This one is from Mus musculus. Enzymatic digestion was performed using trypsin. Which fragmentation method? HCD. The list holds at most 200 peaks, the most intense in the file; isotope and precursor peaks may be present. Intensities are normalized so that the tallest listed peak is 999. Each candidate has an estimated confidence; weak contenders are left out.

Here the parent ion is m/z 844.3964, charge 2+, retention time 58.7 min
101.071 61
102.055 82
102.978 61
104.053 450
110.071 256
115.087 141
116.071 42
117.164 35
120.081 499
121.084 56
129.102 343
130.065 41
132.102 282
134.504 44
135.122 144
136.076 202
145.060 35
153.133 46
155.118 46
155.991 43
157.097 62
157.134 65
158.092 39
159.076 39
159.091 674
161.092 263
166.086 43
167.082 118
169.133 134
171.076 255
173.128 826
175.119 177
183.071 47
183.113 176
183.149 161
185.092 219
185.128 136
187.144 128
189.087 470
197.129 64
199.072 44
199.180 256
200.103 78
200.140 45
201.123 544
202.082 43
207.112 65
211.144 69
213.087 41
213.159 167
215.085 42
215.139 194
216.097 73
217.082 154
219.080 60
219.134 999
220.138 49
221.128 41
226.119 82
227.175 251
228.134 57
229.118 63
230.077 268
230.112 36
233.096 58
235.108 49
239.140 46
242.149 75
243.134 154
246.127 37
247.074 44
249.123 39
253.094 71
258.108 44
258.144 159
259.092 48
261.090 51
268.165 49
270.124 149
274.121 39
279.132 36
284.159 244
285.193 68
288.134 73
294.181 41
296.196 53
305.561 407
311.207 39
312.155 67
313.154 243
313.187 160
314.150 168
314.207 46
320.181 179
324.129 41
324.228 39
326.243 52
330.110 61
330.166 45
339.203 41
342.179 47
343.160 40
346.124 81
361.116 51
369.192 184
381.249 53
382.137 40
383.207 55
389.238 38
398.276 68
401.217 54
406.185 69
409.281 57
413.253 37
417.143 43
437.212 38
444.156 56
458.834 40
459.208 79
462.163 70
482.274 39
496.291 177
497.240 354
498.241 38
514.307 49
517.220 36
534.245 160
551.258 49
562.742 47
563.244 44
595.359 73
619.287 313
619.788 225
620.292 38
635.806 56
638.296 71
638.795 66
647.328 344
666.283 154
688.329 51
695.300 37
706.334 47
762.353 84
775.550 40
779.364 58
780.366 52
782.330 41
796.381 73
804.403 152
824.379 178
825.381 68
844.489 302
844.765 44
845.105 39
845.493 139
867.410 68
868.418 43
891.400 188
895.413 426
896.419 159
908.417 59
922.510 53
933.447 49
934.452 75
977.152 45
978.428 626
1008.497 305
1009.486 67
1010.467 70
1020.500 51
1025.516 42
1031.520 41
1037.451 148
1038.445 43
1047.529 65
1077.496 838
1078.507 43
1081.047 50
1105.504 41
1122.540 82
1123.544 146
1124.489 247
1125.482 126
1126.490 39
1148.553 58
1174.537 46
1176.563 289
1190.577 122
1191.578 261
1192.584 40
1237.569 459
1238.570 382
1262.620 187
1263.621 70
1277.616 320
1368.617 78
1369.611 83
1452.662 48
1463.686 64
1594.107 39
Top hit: ISEELDHALNDMTSI
Conf.: 0.99
PTMs: none
Chemical formula: C70H114N18O28S
Error: +0.7 ppm
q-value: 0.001
Source protein: Tropomyosin alpha-1 chain (Tpm1, P58771)
Protein's organism: Mus musculus
Neutral mass: 1686.778 Da
Specificity: one end was not made by the enzyme
Order not fixed by the main ion series: I1-S2, L5-H7
Ion assignments:
- 102.055: immonium E
- 104.053: immonium M
- 110.071: immonium H
- 132.102: y1
- 173.128: a2
- 183.113: b2-H2O
- 201.123: b2
- 219.134: y2
- 220.138: y2 M+1
- 312.155: b3-H2O
- 320.181: y3
- 324.129: int(DHA)
- 330.166: b3
- 343.160: int(LND)
- 346.124: int(SEE)
- 361.116: int(NDM)
- 437.212: int(LDHA)
- 459.208: b4
- 462.163: int(NDMT)
- 619.287: b11^2
- 619.788: b11^2 M+1
- 620.292: b11^2 M+2
- 796.381: a7
- 824.379: b7
- 825.381: b7 M+1
- 895.413: b8
- 896.419: b8 M+1
- 1008.497: b9
- 1105.504: b10-NH3
- 1122.540: b10
- 1237.569: b11
- 1238.570: b11 M+1
- 1368.617: b12
- 1369.611: b12 M+1